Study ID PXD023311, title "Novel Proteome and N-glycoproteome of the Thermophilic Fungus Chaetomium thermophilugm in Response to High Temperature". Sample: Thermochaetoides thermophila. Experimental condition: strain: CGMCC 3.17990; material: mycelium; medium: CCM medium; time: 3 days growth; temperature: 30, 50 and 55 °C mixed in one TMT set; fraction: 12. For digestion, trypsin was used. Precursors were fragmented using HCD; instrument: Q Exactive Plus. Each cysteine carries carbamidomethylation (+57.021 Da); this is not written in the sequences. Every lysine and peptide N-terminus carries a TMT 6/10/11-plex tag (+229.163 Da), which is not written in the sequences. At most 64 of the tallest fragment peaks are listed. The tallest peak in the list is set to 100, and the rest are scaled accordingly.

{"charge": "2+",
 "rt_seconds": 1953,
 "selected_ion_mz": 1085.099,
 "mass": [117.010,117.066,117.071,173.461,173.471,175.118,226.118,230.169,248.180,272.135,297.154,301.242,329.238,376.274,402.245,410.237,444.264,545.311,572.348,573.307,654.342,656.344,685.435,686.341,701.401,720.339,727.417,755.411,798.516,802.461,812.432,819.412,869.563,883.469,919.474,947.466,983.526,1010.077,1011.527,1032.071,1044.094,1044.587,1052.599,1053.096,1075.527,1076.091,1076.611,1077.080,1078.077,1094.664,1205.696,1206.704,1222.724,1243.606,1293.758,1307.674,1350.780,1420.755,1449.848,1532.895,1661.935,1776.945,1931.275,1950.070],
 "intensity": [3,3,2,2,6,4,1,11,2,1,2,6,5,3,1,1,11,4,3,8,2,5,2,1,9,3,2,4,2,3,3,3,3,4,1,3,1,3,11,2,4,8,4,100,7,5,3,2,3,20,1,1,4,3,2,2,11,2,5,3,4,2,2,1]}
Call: VDEM(+15.99)VGAQPQALLGLLNR, very high
Elemental formula: C91[13C]4H162N25[15N]O29S | Theoretical neutral mass: 2168.1826 Da | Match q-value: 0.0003 | Protein match: Thioredoxin (CTHT_0037020, G0S7P1) | Organism: Chaetomium thermophilum | Measured neutral mass: 2168.183 Da | Order not shown by the fragments: P9-A11, G14-L15, L16-N17
Marked peaks:
- y1, 175.12
- y3, 402.25
- y5, 572.35
- y6, 685.44
- y7, 798.52
- y10, 1094.66
- y11, 1222.72
- y12, 1293.76
- y13, 1350.78
- y14, 1449.85
- b1, 329.24
- b2, 444.26
- b3, 573.31
- b4, 720.34
- b5, 819.41
- b7, 947.47
- b8, 1075.53
- y2-NH3, 272.14
- y11-NH3, 1205.70
- y15-CH4SO, 1532.90
- y16-CH4SO, 1661.94
- y17-CH4SO, 1776.95
- b4-CH4SO, 656.34
- b5-CH4SO, 755.41
- b6-CH4SO, 812.43
- b7-CH4SO, 883.47
- b8-CH4SO, 1011.53
- b11-CH4SO, 1307.67
- b12-CH4SO, 1420.76
- a1, 301.24
- a3, 545.31
- a7, 919.47
- p-CH4SO++, 1053.10
- p-H2O++, 1076.09
- AQP internal, 297.15
- PQAL internal, 410.24
- whole tag, 230.17
- y11-NH3 isotope, 1206.70